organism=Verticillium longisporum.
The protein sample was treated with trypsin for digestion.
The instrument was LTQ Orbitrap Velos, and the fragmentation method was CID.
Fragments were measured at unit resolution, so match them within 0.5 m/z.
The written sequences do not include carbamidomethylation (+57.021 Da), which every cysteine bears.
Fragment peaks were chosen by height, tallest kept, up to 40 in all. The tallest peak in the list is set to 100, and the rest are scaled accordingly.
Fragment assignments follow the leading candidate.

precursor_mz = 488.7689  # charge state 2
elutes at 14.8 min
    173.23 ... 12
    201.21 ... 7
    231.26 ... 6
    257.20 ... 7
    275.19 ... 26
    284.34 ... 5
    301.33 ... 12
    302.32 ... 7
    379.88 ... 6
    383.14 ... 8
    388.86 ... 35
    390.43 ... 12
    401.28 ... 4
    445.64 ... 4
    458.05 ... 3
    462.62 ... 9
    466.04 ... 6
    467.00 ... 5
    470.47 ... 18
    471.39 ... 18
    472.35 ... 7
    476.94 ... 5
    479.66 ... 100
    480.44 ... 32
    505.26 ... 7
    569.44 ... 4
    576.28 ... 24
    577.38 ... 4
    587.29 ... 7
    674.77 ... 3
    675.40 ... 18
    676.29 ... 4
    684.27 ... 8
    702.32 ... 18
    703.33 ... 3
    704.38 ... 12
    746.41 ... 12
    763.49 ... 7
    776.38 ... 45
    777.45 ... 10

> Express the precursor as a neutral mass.
975.523 Da. Working: subtract the proton mass 1.00728 from the m/z, then multiply by 2.

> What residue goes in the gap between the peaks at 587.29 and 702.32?
The residue matching the gap of 115.03 is aspartate (D), residue mass 115.03.

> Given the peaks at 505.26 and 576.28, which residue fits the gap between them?
Between the peaks lies a gap of 71.02, matching alanine (A), for which the residue mass is 71.04.

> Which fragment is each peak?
{"p-H2O++": 479.66, "y7": 776.38, "y7++": 388.86, "y2": 275.19, "y5": 576.28, "y6": 675.40, "b7": 702.32, "a2": 173.23, "y7 isotope": 777.45, "b4-H2O": 383.14, "b7-H2O": 684.27, "b6": 587.29, "y2-H2O": 257.20, "b2": 201.21, "y4": 505.26, "b4": 401.28, "y6 isotope": 676.29, "y5 isotope": 577.38, "b7 isotope": 703.33}

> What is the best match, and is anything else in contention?
SLTVADDKK
How sure: confident, 99%